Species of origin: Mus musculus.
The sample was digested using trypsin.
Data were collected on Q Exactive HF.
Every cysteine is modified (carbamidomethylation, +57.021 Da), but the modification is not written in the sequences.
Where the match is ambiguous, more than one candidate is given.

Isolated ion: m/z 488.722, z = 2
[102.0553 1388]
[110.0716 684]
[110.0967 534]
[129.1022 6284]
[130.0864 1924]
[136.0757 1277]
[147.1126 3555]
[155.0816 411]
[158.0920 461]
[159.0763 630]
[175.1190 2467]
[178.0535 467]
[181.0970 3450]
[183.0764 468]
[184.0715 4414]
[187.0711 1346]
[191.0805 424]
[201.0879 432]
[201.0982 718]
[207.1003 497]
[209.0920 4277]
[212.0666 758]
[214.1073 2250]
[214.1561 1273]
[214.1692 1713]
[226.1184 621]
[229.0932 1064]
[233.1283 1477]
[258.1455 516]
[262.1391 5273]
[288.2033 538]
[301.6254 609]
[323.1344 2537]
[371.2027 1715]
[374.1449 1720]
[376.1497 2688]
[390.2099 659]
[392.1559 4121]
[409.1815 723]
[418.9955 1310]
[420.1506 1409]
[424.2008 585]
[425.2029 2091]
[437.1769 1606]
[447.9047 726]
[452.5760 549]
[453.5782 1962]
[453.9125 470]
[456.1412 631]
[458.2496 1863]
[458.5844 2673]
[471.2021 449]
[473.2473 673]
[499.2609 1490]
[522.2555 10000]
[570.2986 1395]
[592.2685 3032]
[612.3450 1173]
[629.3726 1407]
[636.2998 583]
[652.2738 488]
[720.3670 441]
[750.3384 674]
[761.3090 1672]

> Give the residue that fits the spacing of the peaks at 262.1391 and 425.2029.
That is a gap of 163.0638, so it matches tyrosine (Y) (residue mass 163.0633).

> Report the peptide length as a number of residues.
Length: 8 residues.

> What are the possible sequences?
EPNNPYDK 0.99

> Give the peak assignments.
- 102.0553: a1
- 129.1022: y1-H2O
- 130.0864: y1-NH3
- 136.0757: immonium Y
- 147.1126: y1
- 209.0920: b2-H2O
- 262.1391: y2
- 323.1344: b3-H2O
- 376.1497: internal-PYD
- 424.2008: y7^2
- 425.2029: y3
- 437.1769: b4-H2O
- 522.2555: y4
- 636.2998: y5
- 750.3384: y6

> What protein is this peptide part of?
Helicase-like transcription factor (Hltf, Q6PCN7), residues 88 to 95 (not unique: other genes encoding it, 1).

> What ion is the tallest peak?
The peak at m/z 522.2555 is y4: the last 4 residues (PYDK), charge 1+.

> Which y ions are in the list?
y1, y2, y3, y4, y5, y6 and y7.